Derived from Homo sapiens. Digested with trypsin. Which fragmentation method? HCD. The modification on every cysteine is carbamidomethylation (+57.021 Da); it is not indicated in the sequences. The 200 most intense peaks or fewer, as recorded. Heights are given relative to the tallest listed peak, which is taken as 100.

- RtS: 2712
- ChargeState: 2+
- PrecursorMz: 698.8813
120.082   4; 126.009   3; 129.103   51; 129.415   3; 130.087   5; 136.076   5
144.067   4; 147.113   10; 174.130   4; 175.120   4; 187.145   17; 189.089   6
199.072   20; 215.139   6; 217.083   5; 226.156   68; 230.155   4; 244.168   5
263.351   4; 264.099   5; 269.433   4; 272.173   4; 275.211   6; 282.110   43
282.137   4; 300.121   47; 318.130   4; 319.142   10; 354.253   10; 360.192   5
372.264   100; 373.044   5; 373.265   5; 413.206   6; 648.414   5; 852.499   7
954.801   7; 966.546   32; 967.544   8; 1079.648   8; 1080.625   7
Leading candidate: DTTLNGFYIPKK
Reliability: 0.99
Mods: none
Monoisotopic mass: 1395.7398 Da
Mass error: +5.9 ppm
Cleavages seen: 8 of 11
Protein: Cytochrome P450 1A2 (CYP1A2, P05177)
Position in protein: 393-404
Protein's organism: Homo sapiens
Observed mass: 1395.748 Da
Stretches of unproven order: D1-T2, G6-F7, Y8-I9
Fragment annotation: {"120.08": "imm(F)", "129.10": "y1-H2O", "130.09": "y1-NH3", "136.08": "imm(Y)", "147.11": "y1", "187.15": "int TL-CO", "189.09": "a2", "199.07": "b2-H2O", "215.14": "int TL", "217.08": "b2", "226.16": "int PK", "275.21": "y2", "300.12": "b3-H2O", "318.13": "b3", "319.14": "int NGF", "354.25": "y3-H2O", "372.26": "y3", "373.27": "y3 13C", "413.21": "b4-H2O", "648.41": "y5", "852.50": "y7", "966.55": "y8", "967.54": "y8 13C", "1079.65": "y9"}